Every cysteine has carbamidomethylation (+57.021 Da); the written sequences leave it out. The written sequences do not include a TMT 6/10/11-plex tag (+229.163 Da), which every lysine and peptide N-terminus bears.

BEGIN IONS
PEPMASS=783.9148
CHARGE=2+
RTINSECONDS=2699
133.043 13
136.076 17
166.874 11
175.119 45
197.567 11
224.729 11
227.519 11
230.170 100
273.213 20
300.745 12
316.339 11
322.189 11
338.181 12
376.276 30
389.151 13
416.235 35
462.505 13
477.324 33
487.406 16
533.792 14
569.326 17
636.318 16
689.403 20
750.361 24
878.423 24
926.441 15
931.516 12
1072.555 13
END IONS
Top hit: ADGYNQPDTK, very high
Formula: C62[13C]8H109N15[15N]2O23
Theoretical neutral mass: 1565.8091 Da
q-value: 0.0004
From protein: Heterogeneous nuclear ribonucleoprotein Q (Syncrip, Q7TMK9)
Position in protein: 567-576
Species: Mus musculus
Peaks accounted for: 376.276 [y1 +K] | 477.324 [y2 +T] | 689.403 [y4 +PD] | 931.516 [y6 +NQ] | 416.235 [b2 +AD] | 636.318 [b4 +GY] | 750.361 [b5 +N] | 878.423 [b6 +Q] | 273.213 [a1] | 136.076 [Y immonium] | 230.170 [whole tag]

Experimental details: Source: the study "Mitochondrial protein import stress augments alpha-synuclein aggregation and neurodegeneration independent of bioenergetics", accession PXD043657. Species: Mus musculus. Sample details: material: spinal cord, Triton X-100 insoluble fraction; extract: 0.5% Triton X-100 insoluble fraction. Digestion was done with trypsin. Instrument used: Orbitrap Fusion Lumos.